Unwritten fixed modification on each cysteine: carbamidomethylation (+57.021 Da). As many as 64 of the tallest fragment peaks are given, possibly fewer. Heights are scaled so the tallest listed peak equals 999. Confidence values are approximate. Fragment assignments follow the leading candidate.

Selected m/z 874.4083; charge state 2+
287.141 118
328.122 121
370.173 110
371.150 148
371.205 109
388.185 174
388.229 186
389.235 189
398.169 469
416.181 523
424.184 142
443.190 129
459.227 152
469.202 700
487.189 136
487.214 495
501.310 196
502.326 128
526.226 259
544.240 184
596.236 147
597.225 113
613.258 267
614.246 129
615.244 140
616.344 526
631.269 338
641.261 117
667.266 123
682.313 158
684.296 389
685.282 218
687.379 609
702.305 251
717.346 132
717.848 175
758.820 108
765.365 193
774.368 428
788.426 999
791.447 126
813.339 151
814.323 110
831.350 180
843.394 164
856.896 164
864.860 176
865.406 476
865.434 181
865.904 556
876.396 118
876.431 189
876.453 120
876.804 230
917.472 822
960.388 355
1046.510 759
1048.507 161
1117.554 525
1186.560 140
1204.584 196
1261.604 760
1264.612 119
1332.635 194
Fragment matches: 388.229 (y3+), 501.310 (y4+), 616.344 (y5+), 687.379 (y6+), 788.426 (y7+), 917.472 (y8+), 1046.510 (y9+), 1117.554 (y10+), 1204.584 (y11+), 1261.604 (y12+), 1332.635 (y13+), 717.346 (y14++), 774.368 (y15++), 416.181 (b4+), 487.214 (b5+), 544.240 (b6+), 631.269 (b7+), 702.305 (b8+), 831.350 (b9+), 960.388 (b10+), 371.205 (y3-NH3+), 1186.560 (y11-H2O+), 765.365 (y15-H2O++), 398.169 (b4-H2O+), 469.202 (b5-H2O+), 526.226 (b6-H2O+), 613.258 (b7-H2O+), 614.246 (b7-NH3+), 684.296 (b8-H2O+), 685.282 (b8-NH3+), 813.339 (b9-H2O+), 814.323 (b9-NH3+), 287.141 (a3+), 388.185 (a4+), 865.406 (p-H2O++), 865.904 (p-NH3++), 717.848 (y14++ isotope)
Rank 1: AENTAGSAEETADINVR (0.99)
Chemical formula: C69H114N22O31; Share of listed intensity explained: 77%; Observed mass: 1746.802 Da; Residues whose order the peaks leave open: A1-E2, N15-R17

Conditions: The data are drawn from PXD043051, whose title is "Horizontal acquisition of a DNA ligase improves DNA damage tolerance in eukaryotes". The sample under study is from Adineta vaga. The sample: material: whole animal soluble protein extract. Enzymatic digestion was performed using trypsin. Acquisition was done on timsTOF Pro.